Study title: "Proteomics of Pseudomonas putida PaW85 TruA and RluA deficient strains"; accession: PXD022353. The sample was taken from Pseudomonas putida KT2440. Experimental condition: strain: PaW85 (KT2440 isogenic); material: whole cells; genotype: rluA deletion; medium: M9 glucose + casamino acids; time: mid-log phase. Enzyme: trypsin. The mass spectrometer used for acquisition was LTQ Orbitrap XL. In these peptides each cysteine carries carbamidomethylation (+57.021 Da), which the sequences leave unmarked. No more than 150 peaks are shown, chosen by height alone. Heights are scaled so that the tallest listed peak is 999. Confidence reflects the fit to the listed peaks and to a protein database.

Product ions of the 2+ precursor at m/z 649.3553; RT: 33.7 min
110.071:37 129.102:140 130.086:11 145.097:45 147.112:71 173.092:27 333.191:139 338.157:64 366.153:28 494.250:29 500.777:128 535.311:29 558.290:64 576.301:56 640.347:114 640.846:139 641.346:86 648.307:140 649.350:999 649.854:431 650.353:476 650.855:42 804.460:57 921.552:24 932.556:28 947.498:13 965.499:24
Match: GGNHKTLKEWK
Certainty: 99%
Modifications: none
Formula: C58H92N18O16
Theoretical neutral mass: 1296.6939 Da
Taxon: Pseudomonas putida
Matched peaks:
mz,ion
110.071,Imm-H
129.102,y1-18
130.086,y1-17
147.112,y1
333.191,y2
338.157,a4
366.153,b4
494.250,b5
535.311,y8(2+)
576.301,b10(2+)
640.347,precursor-18(2+)
640.846,precursor-17(2+)
641.346,precursor-17(2+)+i
649.350,precursor(2+)
649.854,precursor(2+)+i
650.353,precursor(2+)+2i
650.855,precursor(2+)+3i
804.460,y6
932.556,y7
947.498,b9-18